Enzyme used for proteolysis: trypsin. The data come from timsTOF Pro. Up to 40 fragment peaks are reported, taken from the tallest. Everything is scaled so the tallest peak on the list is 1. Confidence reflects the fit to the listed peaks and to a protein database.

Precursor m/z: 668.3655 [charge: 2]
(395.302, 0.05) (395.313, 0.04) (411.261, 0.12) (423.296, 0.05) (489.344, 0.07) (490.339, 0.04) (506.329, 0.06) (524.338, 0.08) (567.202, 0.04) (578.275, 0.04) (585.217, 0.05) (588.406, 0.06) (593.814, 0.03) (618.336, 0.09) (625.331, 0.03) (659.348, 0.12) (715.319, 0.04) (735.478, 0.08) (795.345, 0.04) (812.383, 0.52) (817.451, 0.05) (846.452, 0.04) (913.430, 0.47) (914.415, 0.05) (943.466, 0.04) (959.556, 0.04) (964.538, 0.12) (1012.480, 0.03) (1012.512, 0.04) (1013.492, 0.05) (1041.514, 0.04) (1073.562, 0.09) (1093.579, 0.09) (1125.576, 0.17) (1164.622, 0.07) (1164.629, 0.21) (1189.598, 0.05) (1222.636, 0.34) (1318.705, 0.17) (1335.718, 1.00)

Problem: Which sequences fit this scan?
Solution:
#1 LPLVTPHTQC(+71.04)R (confidence 0.99)

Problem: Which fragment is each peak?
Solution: 578.28 y(4), 715.32 y(5), 812.38 y(6), 913.43 y(7), 1012.51 y(8), 1125.58 y(9), 1222.64 y(10), 423.30 b(4), 524.34 b(5), 795.35 y(6)-17, 506.33 b(5)-18, 395.30 a(4), 659.35 prec-18^2, 1335.72 prec, 411.26 int. PLVT

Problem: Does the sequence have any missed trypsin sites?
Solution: Missed sites: 0.

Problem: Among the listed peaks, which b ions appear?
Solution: b4 and b5.

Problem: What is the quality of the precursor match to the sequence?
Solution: Theoretical m/z 668.3637; mass error +2.7 ppm.